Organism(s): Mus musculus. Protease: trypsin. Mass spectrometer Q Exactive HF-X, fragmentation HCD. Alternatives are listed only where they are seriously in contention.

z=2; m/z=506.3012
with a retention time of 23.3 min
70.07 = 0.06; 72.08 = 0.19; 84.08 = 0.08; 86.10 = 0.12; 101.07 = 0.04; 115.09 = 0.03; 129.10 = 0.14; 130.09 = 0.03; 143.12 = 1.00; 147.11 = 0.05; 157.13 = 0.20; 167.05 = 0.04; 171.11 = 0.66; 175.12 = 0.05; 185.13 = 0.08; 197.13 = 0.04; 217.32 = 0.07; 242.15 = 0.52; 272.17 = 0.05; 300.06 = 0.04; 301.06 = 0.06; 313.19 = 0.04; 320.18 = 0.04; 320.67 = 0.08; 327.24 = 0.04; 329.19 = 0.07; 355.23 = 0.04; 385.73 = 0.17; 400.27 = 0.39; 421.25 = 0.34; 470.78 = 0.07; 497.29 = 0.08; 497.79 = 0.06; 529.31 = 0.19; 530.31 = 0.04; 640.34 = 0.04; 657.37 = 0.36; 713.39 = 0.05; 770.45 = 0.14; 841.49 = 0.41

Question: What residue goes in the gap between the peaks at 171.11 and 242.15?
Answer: With a residue mass of 71.04, alanine (A) matches the gap of 71.04.

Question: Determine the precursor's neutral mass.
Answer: 1010.588 Da, calculated as (m/z − 1.00728) × 2.

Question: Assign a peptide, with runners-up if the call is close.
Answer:
  AVALQEPRK [0.99]

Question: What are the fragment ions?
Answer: imm. P 70.07, imm. V 72.08, imm. K-NH3 84.08, imm. L/I 86.10, imm. Q 101.07, y1-H2O 129.10, y1-NH3 130.09, a2 143.12, y1 147.11, int. AL-CO 157.13, b2 171.11, int. AL 185.13, b3 242.15, int. ALQ 313.19, y5-H2O²⁺ 320.18, y5-NH3²⁺ 320.67, a4 327.24, y5²⁺ 329.19, b4 355.23, y6²⁺ 385.73, y3 400.27, y7²⁺ 421.25, y8²⁺ 470.78, precursor-H2O²⁺ 497.29, precursor-NH3²⁺ 497.79, y4 529.31, y5-NH3 640.34, y5 657.37, y6 770.45, y7 841.49

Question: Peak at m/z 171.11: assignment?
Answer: m/z 171.11 is identified as b2, representing the first 2 residues (AV), charge 1+.

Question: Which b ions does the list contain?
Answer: b2, b3 and b4.

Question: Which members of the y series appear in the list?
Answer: y1, y3, y4, y5, y6, y7 and y8.

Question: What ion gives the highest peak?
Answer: m/z 143.12, ion a2, the first 2 residues (AV), charge 1+, minus CO.